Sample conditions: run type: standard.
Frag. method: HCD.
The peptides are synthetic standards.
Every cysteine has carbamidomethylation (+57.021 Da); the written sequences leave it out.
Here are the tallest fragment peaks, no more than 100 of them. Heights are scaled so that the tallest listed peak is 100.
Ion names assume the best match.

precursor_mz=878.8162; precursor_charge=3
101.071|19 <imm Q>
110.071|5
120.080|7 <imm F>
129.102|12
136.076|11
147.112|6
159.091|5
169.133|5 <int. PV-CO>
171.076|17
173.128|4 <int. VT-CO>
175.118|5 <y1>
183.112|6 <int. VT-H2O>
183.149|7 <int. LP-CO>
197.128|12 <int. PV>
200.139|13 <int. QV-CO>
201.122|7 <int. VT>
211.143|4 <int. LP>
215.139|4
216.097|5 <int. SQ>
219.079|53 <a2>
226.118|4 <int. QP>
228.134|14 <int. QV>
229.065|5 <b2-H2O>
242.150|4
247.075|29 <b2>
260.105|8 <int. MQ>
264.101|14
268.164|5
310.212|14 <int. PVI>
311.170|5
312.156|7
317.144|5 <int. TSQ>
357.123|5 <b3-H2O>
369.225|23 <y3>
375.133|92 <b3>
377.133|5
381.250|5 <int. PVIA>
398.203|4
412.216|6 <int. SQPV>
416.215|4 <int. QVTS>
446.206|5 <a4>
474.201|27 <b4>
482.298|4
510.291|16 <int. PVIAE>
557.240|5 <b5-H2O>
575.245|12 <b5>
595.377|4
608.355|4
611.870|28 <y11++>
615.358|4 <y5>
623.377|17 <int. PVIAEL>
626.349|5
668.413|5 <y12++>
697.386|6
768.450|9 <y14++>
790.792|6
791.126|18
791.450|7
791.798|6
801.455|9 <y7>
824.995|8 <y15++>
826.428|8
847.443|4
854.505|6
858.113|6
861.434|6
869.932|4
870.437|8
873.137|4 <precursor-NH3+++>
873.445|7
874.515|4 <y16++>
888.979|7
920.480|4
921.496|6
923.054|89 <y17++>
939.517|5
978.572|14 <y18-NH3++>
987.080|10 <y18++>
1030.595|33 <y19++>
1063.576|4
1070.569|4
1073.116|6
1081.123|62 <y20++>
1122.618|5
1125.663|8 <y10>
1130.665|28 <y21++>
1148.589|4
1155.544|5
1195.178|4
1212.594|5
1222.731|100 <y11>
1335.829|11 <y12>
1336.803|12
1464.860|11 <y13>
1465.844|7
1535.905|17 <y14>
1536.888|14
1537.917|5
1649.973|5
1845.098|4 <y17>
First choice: DMQVTSQPVIAELPPKVSVFVPPR
Certainty: 0.99
Modified residues: none
Theoretical neutral mass: 2633.4251 Da
Precursor mass error: +0.6 ppm
Share of listed intensity explained: 74%
Bonds covered: 17 of 23
Observed mass: 2633.427 Da